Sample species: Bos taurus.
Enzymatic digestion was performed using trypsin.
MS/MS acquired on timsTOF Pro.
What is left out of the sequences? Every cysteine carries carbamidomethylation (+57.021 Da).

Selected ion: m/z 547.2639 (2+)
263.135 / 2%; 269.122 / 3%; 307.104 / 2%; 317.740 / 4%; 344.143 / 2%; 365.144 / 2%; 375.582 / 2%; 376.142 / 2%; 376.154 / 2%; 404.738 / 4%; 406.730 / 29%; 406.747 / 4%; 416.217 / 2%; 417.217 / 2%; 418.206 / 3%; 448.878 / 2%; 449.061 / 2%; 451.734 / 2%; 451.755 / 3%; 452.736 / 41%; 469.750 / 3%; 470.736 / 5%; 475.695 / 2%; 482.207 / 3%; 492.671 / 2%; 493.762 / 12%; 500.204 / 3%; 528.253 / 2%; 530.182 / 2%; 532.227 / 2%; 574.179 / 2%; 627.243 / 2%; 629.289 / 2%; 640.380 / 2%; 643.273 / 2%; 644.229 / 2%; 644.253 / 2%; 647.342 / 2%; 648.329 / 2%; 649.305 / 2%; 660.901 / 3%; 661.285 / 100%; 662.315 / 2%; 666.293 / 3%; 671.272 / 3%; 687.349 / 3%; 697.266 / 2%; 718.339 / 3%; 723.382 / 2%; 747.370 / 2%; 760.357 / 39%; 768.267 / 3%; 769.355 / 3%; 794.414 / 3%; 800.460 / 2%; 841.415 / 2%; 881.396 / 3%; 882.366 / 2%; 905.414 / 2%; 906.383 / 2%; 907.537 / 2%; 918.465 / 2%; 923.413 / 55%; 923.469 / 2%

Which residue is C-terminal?
R, arginine.

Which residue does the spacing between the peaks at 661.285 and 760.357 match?
The separation is 99.072, consistent with valine (V) at residue mass 99.068.

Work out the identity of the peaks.
417.217 [y(3)], 661.285 [y(5)], 760.357 [y(6)], 923.413 [y(7)], 528.253 [y(4)-H2O], 643.273 [y(5)-H2O], 644.253 [y(5)-NH3], 905.414 [y(7)-H2O], 906.383 [y(7)-NH3], 344.143 [int(VDE)]

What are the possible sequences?
1. AVYVDENQR: very high, 99%

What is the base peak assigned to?
m/z 661.285 is due to y(5), that is, the last 5 residues (DENQR), charge 1+.

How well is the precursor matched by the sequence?
Error -6.2 ppm vs. calculated m/z 547.2673.

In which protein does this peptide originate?
T-cell leukemia/lymphoma protein 1A (TCL1A, E1BB92), residues 24 to 32.